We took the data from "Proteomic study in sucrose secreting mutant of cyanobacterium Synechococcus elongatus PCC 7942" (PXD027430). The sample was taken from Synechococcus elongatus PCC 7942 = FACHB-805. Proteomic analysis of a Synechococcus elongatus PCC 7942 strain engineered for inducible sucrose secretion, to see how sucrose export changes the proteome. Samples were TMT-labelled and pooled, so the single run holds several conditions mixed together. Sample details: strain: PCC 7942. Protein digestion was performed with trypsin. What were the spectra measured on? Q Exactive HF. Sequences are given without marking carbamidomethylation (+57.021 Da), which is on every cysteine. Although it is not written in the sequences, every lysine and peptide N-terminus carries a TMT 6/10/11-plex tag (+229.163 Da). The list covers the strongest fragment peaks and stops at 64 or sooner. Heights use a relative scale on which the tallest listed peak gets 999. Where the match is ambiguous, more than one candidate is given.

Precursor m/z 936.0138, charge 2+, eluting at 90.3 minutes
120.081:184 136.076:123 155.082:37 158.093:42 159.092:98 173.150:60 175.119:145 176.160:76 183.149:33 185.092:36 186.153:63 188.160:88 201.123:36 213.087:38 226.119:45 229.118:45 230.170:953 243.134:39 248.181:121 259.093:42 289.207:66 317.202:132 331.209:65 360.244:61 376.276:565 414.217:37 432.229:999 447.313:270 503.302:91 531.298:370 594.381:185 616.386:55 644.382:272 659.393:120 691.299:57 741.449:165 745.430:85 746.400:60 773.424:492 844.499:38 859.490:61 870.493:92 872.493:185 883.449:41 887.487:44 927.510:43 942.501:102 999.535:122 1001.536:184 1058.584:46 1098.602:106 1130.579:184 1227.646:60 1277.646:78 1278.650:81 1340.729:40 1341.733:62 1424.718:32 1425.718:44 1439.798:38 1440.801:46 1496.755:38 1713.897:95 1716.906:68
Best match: SDVLEVEEFFAK - firm, 99%
PTMs: only the fixed ones | Chemical formula: C81[13C]8H137N15[15N]2O26 | Precursor error: +0.0 ppm | Backbone bonds with an ion: 11 of 11 | Residues the ladder does not order: none
Peak assignments:
Imm-F	120.081
internal EV-28	201.123
internal EV	229.118
tag ion	230.170
internal LE	243.134
internal EE	259.093
a1	289.207
b1	317.202
y1	376.276
b2-18	414.217
b2	432.229
y2	447.313
a3	503.302
b3	531.298
y3	594.381
a4	616.386
b4	644.382
y4	741.449
a5	745.430
b5	773.424
a6	844.499
y5	870.493
b6	872.493
y6	999.535
b7	1001.536
y7	1098.602
b8	1130.579
y8	1227.646
b9	1277.646
b9 iso1	1278.650
y9	1340.729
y9 iso1	1341.733
b10	1424.718
b10 iso1	1425.718
y10	1439.798
y10 iso1	1440.801